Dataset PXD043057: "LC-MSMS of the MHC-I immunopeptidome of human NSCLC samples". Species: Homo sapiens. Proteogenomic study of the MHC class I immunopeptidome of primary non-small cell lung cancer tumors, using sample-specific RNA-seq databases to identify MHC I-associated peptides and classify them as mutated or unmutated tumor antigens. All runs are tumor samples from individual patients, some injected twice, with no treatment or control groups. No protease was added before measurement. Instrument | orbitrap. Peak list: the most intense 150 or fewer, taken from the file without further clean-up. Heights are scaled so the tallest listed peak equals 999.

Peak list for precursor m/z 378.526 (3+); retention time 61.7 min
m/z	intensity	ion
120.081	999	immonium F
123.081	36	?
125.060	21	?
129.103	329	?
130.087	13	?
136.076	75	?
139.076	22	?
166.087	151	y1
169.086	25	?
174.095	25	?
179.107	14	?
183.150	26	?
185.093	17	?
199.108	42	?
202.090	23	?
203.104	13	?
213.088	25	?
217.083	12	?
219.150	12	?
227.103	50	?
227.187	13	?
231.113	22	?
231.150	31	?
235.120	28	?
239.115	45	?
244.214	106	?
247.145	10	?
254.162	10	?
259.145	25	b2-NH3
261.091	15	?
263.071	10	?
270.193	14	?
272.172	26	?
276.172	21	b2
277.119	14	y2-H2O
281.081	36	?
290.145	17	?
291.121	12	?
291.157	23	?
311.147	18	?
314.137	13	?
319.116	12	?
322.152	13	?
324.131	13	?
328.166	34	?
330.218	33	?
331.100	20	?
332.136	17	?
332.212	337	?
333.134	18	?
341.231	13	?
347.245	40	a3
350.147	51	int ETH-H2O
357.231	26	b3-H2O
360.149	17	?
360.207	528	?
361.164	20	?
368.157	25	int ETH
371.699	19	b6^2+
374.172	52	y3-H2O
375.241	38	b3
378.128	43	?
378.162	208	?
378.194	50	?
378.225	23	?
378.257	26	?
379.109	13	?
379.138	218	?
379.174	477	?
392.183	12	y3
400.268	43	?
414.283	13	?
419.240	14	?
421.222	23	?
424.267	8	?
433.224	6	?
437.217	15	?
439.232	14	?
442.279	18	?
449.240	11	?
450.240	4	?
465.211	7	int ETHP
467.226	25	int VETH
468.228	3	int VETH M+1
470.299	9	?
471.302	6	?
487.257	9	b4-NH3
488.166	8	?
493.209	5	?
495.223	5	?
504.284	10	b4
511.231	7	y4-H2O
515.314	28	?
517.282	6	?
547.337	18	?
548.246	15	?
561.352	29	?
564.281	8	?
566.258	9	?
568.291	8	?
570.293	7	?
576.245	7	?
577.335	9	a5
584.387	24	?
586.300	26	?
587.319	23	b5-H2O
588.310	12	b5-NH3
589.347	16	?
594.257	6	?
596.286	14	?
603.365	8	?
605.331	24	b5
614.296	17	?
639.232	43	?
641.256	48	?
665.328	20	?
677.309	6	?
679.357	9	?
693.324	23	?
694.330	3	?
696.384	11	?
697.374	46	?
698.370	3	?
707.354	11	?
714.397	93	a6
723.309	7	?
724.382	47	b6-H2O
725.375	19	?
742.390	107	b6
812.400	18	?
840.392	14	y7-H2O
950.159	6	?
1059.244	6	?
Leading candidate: KFVETHPEF (confidence 99%)
Molecular formula: C54H76N12O15; Monoisotopic mass: 1132.5553 Da; Cleavages seen: 6 of 8; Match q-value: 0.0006; Source protein: Adenosine deaminase 2 (ADA2, Q9NZK5); Location: 275-283; Residues whose order the peaks leave open: K1-F2, P7-E8